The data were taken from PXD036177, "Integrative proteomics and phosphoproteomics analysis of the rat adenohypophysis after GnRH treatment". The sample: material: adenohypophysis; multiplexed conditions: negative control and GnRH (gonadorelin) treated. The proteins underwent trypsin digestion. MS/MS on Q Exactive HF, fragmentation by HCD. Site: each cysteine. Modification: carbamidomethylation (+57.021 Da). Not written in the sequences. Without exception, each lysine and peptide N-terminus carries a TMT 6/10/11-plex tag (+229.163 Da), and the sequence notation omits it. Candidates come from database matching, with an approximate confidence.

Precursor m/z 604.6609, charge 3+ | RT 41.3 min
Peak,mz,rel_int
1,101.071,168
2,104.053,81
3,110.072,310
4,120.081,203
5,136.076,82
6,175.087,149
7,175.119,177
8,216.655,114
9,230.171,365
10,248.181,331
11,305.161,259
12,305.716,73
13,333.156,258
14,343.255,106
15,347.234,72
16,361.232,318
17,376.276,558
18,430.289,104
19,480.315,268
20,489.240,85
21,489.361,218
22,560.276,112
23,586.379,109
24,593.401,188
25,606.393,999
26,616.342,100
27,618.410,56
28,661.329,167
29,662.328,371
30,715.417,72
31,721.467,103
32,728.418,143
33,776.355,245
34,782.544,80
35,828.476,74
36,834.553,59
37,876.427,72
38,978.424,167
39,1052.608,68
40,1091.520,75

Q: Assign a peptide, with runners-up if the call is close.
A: IHLQLW[Oxidation]DTAGQER
Assignment confidence: 0.90

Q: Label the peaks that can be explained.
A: {"101.071": "immonium Q", "110.072": "immonium H", "175.119": "y1", "230.171": "whole tag", "343.255": "b1", "361.232": "b4^2", "480.315": "b2", "489.240": "y4", "560.276": "y5", "593.401": "b3", "661.329": "y6", "721.467": "b4", "776.355": "y7", "834.553": "b5", "978.424": "y8", "1091.520": "y9"}